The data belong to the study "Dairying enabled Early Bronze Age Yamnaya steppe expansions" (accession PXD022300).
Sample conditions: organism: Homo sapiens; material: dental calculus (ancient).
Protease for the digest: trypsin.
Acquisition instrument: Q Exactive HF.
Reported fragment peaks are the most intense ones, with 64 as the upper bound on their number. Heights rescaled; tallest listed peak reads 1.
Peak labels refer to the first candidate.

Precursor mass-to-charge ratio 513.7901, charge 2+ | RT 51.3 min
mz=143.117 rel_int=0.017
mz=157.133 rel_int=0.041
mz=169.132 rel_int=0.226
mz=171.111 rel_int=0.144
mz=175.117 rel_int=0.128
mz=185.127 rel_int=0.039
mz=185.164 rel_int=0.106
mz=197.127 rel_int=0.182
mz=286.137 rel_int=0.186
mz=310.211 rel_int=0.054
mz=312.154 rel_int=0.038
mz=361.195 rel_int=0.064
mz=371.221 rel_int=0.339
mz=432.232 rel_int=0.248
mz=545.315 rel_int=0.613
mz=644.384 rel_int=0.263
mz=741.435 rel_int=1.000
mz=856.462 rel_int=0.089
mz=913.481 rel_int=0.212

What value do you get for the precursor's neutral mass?
The expression (m/z − 1.00728) × 2 evaluates to 1025.566 Da.

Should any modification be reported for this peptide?
No, none to report.

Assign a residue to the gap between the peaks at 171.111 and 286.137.
Gap of 115.026 observed, consistent with residue mass 115.027 for aspartate (D).

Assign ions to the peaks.
y1 +R: 175.117
y2 +W: 361.195
y3 +A: 432.232
y4 +L: 545.315
y5 +V: 644.384
y6 +P: 741.435
y6++: 371.221
y7 +D: 856.462
y8 +G: 913.481
b2 +LG: 171.111
b3 +D: 286.137
a2: 143.117
int(LA-CO): 157.133
int(PV-CO): 169.132
int(LA): 185.127
int(PV): 197.127
int(PVL): 310.211
int(DPV): 312.154

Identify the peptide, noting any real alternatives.
LGDPVLAWR [99%]

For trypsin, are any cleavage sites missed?
None.

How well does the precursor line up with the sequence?
The error is -0.2 ppm, given a calculated m/z of 513.7902.

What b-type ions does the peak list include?
b2 and b3.